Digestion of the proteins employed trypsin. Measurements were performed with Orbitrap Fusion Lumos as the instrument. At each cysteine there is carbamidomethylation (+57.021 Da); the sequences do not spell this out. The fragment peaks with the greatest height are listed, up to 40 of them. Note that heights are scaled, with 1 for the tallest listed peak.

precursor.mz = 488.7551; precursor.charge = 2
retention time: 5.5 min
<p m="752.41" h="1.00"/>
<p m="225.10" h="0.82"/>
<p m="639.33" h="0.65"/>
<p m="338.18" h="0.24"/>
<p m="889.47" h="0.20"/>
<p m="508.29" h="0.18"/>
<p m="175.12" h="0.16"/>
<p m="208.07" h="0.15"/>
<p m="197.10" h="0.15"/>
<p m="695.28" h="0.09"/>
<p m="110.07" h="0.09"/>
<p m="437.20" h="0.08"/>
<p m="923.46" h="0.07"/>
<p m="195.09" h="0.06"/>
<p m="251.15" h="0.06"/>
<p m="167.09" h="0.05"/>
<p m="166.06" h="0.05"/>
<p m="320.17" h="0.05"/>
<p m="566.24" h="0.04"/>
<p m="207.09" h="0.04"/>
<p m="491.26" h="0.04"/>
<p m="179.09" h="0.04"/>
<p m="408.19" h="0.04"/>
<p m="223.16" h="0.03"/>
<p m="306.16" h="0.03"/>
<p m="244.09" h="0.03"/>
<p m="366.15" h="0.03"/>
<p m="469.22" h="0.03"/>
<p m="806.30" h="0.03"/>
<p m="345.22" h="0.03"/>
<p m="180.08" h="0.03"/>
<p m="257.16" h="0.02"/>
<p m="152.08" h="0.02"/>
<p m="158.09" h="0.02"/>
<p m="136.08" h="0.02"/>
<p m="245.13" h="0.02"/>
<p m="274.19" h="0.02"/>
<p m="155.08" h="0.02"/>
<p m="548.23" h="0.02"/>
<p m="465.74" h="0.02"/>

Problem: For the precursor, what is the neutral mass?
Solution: M = (m/z − 1.00728) × 2 = 975.496 Da.

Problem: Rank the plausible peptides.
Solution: SHLMYAVR (almost certain)

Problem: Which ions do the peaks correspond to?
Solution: 110.07 [imm. H], 136.08 [imm. Y], 158.09 [y1-NH3], 175.12 [y1], 197.10 [a2], 207.09 [b2-H2O], 223.16 [int HL-CO], 225.10 [b2], 245.13 [int LM], 251.15 [int HL], 257.16 [y2-NH3], 274.19 [y2], 320.17 [y5^2], 338.18 [b3], 345.22 [y3], 366.15 [int MYA], 408.19 [int LMY], 469.22 [b4], 491.26 [y4-NH3], 508.29 [y4], 639.33 [y5], 752.41 [y6], 889.47 [y7]

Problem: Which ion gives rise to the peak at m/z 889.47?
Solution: Ion y7 is the peak at m/z 889.47: the last 7 residues (HLMYAVR), charge 1+.